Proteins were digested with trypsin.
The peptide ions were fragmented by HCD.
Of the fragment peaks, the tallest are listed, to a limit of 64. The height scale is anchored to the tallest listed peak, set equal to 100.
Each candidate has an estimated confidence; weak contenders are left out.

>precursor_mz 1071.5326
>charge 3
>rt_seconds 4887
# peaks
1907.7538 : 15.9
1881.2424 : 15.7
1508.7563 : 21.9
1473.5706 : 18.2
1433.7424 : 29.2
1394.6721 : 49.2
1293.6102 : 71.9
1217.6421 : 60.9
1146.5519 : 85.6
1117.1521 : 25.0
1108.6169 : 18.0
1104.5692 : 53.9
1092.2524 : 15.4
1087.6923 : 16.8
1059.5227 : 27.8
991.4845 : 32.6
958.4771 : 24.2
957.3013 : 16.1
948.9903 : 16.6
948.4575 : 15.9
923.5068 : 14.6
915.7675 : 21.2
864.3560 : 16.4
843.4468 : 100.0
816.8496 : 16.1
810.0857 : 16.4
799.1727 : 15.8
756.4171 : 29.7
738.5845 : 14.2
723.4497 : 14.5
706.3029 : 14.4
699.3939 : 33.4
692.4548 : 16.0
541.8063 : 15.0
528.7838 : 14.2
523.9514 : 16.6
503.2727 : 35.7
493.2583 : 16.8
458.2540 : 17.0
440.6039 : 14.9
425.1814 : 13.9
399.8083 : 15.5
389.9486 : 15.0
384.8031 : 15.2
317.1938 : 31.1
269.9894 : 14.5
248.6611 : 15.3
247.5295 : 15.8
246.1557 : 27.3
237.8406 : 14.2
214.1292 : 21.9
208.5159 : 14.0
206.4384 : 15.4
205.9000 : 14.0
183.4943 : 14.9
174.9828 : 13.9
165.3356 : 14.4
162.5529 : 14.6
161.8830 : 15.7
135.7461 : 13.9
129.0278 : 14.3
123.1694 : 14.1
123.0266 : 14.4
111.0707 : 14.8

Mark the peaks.
  246.1557 y2 +AR
  317.1938 y3 +A
  503.2727 y4 +W
  699.3939 y6 +PV
  756.4171 y7 +G
  843.4468 y8 +S
  958.4771 y9 +D
  1059.5227 y10 +T
  1146.5519 y11 +S
  1293.6102 y12 +F
  1394.6721 y13 +T
  214.1292 b2 +GR
  991.4845 b9
  1104.5692 b10 +L
  1217.6421 b11 +I
  1433.7424 b13 +TD

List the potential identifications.
GRPDLYTSTLITDGQSLTFSTDSGPVWAAR (near certain)

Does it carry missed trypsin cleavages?
None.

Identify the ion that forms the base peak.
Peak at m/z 843.4468, assigned y8: the last 8 residues (SGPVWAAR), charge 1+.

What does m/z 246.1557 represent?
m/z 246.1557 = y2; the last 2 residues (AR), charge 1+.